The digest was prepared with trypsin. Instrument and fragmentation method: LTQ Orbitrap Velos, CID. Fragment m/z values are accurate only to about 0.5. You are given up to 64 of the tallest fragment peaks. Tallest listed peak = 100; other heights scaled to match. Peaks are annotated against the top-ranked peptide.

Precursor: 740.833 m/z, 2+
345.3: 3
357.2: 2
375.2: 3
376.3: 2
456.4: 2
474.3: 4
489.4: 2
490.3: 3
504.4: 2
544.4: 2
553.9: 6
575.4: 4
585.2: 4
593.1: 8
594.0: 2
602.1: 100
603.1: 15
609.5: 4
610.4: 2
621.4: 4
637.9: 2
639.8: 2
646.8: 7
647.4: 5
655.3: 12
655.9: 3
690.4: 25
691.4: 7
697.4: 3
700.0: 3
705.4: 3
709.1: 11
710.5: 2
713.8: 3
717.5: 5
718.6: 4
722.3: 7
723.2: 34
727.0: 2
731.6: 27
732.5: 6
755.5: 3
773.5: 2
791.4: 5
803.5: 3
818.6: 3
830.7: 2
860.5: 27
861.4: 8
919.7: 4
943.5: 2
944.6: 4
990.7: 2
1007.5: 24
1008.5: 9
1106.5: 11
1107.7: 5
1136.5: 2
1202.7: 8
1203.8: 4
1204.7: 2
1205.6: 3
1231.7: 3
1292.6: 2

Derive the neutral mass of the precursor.
1479.651 Da [(m/z − 1.00728) × 2].

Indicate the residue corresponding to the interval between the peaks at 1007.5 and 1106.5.
Between the peaks lies a gap of 99.0, matching valine (V), for which the residue mass is 99.1.

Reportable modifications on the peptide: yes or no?
Yes. Modification entry: oxidation on M6.

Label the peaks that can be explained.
[(345.3, "y3 +LGR"), (575.4, "y5 +DD"), (690.4, "y6 +D"), (803.5, "y7 +I"), (860.5, "y8 +G"), (1007.5, "y9 +M[Oxidation]"), (1106.5, "y10 +V"), (553.9, "y10++"), (1292.6, "y12 +GE"), (697.4, "y13++ +T"), (375.2, "b4"), (474.3, "b5 +V"), (621.4, "b6 +M[Oxidation]"), (791.4, "b8 +GI"), (1136.5, "b11 +DDD"), (357.2, "b4-H2O"), (456.4, "b5-H2O"), (731.6, "precursor-H2O++"), (691.4, "y6 iso1"), (861.4, "y8 iso1"), (1008.5, "y9 iso1"), (1107.7, "y10 iso1")]

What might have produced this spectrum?
#1 STGEVM[Oxidation]GIDDDLGR [confident]

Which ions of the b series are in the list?
b4, b5, b6, b8 and b11.